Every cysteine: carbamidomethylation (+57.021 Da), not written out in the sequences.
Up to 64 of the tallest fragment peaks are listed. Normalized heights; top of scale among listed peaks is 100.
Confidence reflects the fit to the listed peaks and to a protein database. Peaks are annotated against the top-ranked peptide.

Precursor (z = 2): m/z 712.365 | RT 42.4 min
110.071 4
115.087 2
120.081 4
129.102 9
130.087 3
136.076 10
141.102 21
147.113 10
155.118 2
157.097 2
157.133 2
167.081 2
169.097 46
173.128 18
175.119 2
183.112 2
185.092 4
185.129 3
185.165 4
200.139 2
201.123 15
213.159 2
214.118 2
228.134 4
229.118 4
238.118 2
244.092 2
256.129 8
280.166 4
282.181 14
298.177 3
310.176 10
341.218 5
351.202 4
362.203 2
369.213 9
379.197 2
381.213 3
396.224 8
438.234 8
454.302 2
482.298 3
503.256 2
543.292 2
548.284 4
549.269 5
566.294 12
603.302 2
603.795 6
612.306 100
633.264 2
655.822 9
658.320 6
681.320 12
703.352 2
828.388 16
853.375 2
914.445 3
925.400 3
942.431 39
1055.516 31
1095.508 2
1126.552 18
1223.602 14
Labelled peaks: 147.113 y1, 310.176 y2, 381.213 y3, 438.234 y4, 566.294 y5, 681.320 y6, 828.388 y7, 942.431 y8, 1055.516 y9, 1126.552 y10, 1223.602 y11, 612.306 y11²⁺, 655.822 y12²⁺, 201.123 b2, 298.177 b3, 369.213 b4, 482.298 b5, 129.102 y1-H2O, 130.087 y1-NH3, 549.269 y5-NH3, 925.400 y8-NH3, 603.302 y11-H2O²⁺, 603.795 y11-NH3²⁺, 183.112 b2-H2O, 280.166 b3-H2O, 351.202 b4-H2O, 173.128 a2, 341.218 a4, 454.302 a5, 703.352 precursor-H2O²⁺, 141.102 internal PA-CO, 157.097 internal SP-CO, 157.133 internal AL-CO, 167.081 internal SP-H2O, 169.097 internal PA, 185.092 internal SP, 185.129 internal AL, 200.139 internal LN-CO, 228.134 internal LN, 238.118 internal SPA-H2O, 244.092 internal DQ, 256.129 internal SPA, 282.181 internal PAL, 396.224 internal PALN, 543.292 internal PALNF, 658.320 internal PALNFD, 120.081 Imm-F, 136.076 Imm-Y
Peptide: LSPALNFDQGAYK [0.99]
PTMs: none; Elemental formula: C65H98N16O20; Matched intensity: 93%; Bonds covered: 12 of 12; From protein: Obscurin (PSYICH_LOCUS8494, A0A9P0GFX6); Position in protein: 3942-3954; Neutral mass: 1422.715 Da

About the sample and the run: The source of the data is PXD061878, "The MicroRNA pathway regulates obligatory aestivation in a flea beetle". Organism(s): Psylliodes chrysocephalus. Recorded for this sample: material: whole body, adult females (pool of 4). Digestion enzyme: trypsin. Fragment spectra were generated by HCD and measured on Q Exactive.